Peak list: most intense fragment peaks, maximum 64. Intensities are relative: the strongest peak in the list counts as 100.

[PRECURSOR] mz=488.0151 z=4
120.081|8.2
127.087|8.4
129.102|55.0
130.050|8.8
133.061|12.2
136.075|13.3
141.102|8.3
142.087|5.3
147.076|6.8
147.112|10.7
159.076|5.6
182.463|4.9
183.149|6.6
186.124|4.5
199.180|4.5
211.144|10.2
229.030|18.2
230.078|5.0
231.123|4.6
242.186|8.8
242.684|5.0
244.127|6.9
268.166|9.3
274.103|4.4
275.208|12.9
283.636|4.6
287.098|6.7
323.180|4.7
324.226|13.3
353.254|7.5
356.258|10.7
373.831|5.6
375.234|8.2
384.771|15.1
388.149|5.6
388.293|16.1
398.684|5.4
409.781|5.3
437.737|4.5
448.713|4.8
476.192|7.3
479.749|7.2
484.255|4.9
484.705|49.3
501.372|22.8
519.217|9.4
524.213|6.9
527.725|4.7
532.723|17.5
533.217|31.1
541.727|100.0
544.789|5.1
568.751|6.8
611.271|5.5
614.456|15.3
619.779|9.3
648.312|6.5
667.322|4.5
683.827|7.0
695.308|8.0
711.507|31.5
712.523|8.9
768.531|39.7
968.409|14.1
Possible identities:
- [Carbamidomethyl]-KHNEETGDNVGPLIIKK (prob. 0.70)
- K[Carbamidomethyl]HNEETGDNVGPLIIKK (prob. 0.10)
- KH[Carbamidomethyl]NEETGDNVGPLIIKK (prob. 0.10)
Same sequence; the site is what is uncertain.
Precursor neutral mass: 1948.031 Da
Interpreted peaks for the first candidate:
y1: 147.11
y2: 275.21
y3: 388.29
y4: 501.37
y5: 614.46
y6: 711.51
y6++: 356.26
y7: 768.53
y7++: 384.77
b1: 186.12
b2: 323.18
b4++: 283.64
b5: 695.31
b6++: 398.68
b8: 968.41
b8++: 484.71
b9++: 541.73
b11++: 619.78
y1-H2O: 129.10
b8-NH3++: 476.19
b9-H2O++: 532.72
b9-NH3++: 533.22
b11-NH3++: 611.27
internal-TG: 159.08
internal-PL-CO: 183.15
internal-PL: 211.14
internal-DN: 230.08
internal-IK: 242.19
internal-GPL: 268.17
internal-TGD: 274.10
internal-GDN: 287.10
internal-PLI: 324.23

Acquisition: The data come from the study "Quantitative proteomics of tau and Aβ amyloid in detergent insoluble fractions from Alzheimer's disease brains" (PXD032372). The sample under study is from Homo sapiens. Recorded for this sample: material: frontal cortex; clinical group: Alzheimer's disease. The digestion used Lys-N. Fragmentation by HCD; spectra measured on Orbitrap Eclipse.